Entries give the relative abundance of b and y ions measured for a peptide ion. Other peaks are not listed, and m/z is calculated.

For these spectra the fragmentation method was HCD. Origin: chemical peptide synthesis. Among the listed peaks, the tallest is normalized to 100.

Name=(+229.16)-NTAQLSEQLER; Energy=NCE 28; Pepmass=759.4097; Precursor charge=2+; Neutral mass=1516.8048
m/z;Abund;ion
175.119;100.0;y1
304.162;8.0;y2
344.213;55.0;b1
445.261;36.0;b2
516.298;32.0;b3
545.304;51.0;y4
644.357;46.0;b4
674.347;7.0;y5
757.441;42.0;b5
761.379;24.0;y6
844.473;17.0;b6
874.463;17.0;y7
973.515;29.0;b7
1002.521;14.0;y8
1073.559;19.0;y9
1101.574;18.0;b8
1174.606;22.0;y10
1214.658;12.0;b9
1343.700;25.0;b10

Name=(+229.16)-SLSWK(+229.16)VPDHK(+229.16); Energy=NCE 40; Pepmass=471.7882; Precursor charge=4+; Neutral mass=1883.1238
m/z;Abund;ion
257.171;35.0;y2^2
314.684;8.0;y3^2
317.202;19.0;b1
363.211;8.0;y4^2
376.276;67.0;y1
430.286;22.0;b2
513.335;58.0;y2
517.318;58.0;b3
530.831;100.0;b5^2
580.366;13.0;b6^2
591.374;4.0;y6^2
628.362;13.0;y3
686.405;13.0;b8^2
703.398;8.0;b4
725.414;27.0;y4
824.483;1.0;y5

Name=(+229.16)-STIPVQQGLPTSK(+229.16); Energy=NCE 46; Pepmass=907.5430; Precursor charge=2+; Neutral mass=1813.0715
m/z;Abund;ion
317.202;59.0;b1
376.276;19.0;y1
418.250;100.0;b2
463.308;18.0;y2
531.334;43.0;b3
564.355;8.0;y3
628.387;5.0;b4
661.408;43.0;y4
727.455;5.0;b5
774.492;3.0;y5
831.514;4.0;y6
855.514;2.0;b6
1040.594;1.0;b8

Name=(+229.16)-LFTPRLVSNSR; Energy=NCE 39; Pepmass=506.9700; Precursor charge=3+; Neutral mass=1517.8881
m/z;Abund;ion
175.119;76.4;y1
262.151;13.9;y2
281.651;2.8;y5^2
343.254;66.7;b1
376.194;13.9;y3
422.766;56.9;b5^2
463.226;98.6;y4
464.770;33.3;y8^2
479.308;13.9;b6^2
490.323;88.9;b2
515.294;6.9;y9^2
528.842;23.6;b7^2
562.294;84.7;y5
572.358;25.0;b8^2
588.828;45.8;y10^2
591.370;100.0;b3
629.379;45.8;b9^2
672.896;54.2;b10^2
675.378;79.2;y6

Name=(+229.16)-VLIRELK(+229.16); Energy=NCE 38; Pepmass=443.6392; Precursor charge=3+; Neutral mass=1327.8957
m/z;Abund;ion
245.184;2.0;y2^2
329.239;37.0;b1
356.258;13.0;b4^2
376.276;55.0;y1
387.755;5.0;y4^2
420.779;9.0;b5^2
442.323;67.0;b2
444.297;100.0;y5^2
477.321;5.0;b6^2
489.360;35.0;y2
500.839;16.0;y6^2
555.407;19.0;b3
618.402;31.0;y3

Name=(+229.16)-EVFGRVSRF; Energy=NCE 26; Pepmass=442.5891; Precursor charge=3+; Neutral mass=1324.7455
m/z;Abund;ion
166.086;17.4;y1
359.213;39.1;b1
409.219;34.8;y3
409.740;52.2;b5^2
458.281;100.0;b2
484.277;47.8;y8^2
502.790;17.4;b7^2
508.288;69.6;y4
605.350;47.8;b3
662.371;21.7;b4

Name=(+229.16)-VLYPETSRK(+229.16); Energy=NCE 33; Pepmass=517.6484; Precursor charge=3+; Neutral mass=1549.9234
m/z;Abund;ion
266.692;3.0;y2^2
310.208;5.0;y3^2
329.239;27.0;b1
360.732;100.0;y4^2
376.276;53.0;y1
442.323;33.0;b2
473.780;19.0;y6^2
555.311;19.0;y7^2
588.335;10.0;b8^2
605.386;61.0;b3
611.853;45.0;y8^2
831.481;24.0;b5
946.552;6.0;y6

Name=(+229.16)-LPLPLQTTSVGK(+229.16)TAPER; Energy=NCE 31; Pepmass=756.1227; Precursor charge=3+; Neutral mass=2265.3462
m/z;Abund;ion
175.119;10.0;y1
343.254;61.0;b1
401.214;4.0;y3
440.307;1.0;b2
472.251;2.0;y4
494.293;2.0;y7^2
543.827;2.0;y8^2
553.391;15.0;b3
573.299;2.0;y5
587.343;2.0;y9^2
637.867;2.0;y10^2
688.391;4.0;y11^2
752.420;4.0;y12^2
763.528;5.0;b5
847.534;3.0;b12^2
857.488;36.0;y14^2
891.586;3.0;b6
898.058;3.0;b13^2
914.031;3.0;y15^2
933.577;7.0;b14^2
962.557;100.0;y16^2
987.578;6.0;y7
1046.625;10.0;b16^2
1086.647;2.0;y8
1173.679;4.0;y9
1274.727;3.0;y10
1375.774;4.0;y11
1503.833;2.0;y12
1713.970;2.0;y14

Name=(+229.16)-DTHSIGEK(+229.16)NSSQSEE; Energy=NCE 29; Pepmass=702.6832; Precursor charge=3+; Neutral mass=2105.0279
m/z;Abund;ion
148.060;50.0;y1
292.156;37.5;b3^2
335.672;100.0;b4^2
345.197;62.5;b1
364.135;25.0;y3
392.214;25.0;b5^2
420.724;25.0;b6^2
446.245;25.0;b2
485.246;25.0;b7^2
492.194;12.5;y4
583.304;50.0;b3
663.875;75.0;b8^2
670.336;37.5;b4
720.896;50.0;b9^2
764.412;62.5;b10^2
807.928;50.0;b11^2
871.957;87.5;b12^2
881.426;12.5;y14^2
915.473;37.5;b13^2
1137.558;12.5;y8
1323.623;37.5;y10

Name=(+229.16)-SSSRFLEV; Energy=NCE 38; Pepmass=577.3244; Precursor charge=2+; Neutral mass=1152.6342
m/z;Abund;ion
118.086;10.3;y1
247.129;9.0;y2
317.202;15.4;b1
324.187;73.1;b4^2
360.213;2.6;y3
375.711;2.6;y6^2
397.722;17.9;b5^2
404.234;15.4;b2
454.264;26.9;b6^2
491.266;16.7;b3
518.785;100.0;b7^2
647.367;5.1;b4
663.382;3.8;y5
750.414;14.1;y6
837.446;20.5;y7

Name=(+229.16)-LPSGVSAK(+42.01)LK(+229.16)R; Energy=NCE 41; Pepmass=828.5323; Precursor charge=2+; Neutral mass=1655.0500
m/z;Abund;ion
175.119;36.0;y1
343.254;100.0;b1
440.307;3.0;b2
487.321;3.0;y6^2
527.339;5.0;b3
532.377;7.0;y2
584.361;9.0;b4
645.461;7.0;y3
657.409;18.0;y10^2
683.429;5.0;b5
770.461;4.0;b6
815.566;5.0;y4
841.498;3.0;b7
886.604;5.0;y5
973.636;8.0;y6
1011.604;5.0;b8
1129.725;6.0;y8
1216.757;7.0;y9
1313.810;60.0;y10

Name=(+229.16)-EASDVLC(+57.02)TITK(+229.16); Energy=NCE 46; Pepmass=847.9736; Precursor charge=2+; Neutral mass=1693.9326
m/z;Abund;ion
359.213;35.0;b1
376.276;14.0;y1
430.250;14.0;b2
477.323;14.0;y2
517.282;10.0;b3
590.407;4.0;y3
632.309;100.0;b4
691.455;3.0;y4
731.377;20.0;b5
844.461;9.0;b6
851.486;2.0;y5
1004.492;2.0;b7

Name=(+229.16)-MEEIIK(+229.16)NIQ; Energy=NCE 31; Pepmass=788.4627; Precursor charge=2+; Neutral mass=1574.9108
m/z;Abund;ion
147.076;3.0;y1
260.160;1.0;y2
361.211;13.0;b1
490.253;15.0;b2
601.865;29.0;b6^2
619.296;28.0;b3
658.886;84.0;b7^2
715.428;100.0;b8^2
731.461;23.0;y4
732.380;25.0;b4
844.545;16.0;y5
845.464;22.0;b5
957.629;14.0;y6
1086.672;15.0;y7
1202.722;3.0;b6
1215.715;18.0;y8
1316.765;3.0;b7
1429.849;2.0;b8

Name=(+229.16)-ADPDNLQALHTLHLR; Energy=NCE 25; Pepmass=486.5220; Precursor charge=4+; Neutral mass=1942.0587
m/z;Abund;ion
175.119;5.0;y1
213.135;1.0;y3^2
288.203;4.0;y2
301.207;3.0;b1
320.200;2.0;y5^2
320.863;2.0;y8^3
363.549;2.0;y9^3
388.730;23.0;y6^2
401.244;9.0;y10^3
416.234;100.0;b2
425.262;8.0;y3
439.258;3.0;y11^3
445.272;18.0;y7^2
480.791;85.0;y8^2
509.951;6.0;y13^3
513.287;23.0;b3
538.346;7.0;y4
544.820;71.0;y9^2
601.362;37.0;y10^2
628.314;48.0;b4
639.394;18.0;y5
658.383;39.0;y11^2
715.897;6.0;y12^2
742.357;73.0;b5
776.453;13.0;y6
855.441;8.0;b6
889.537;5.0;y7
960.574;4.0;y8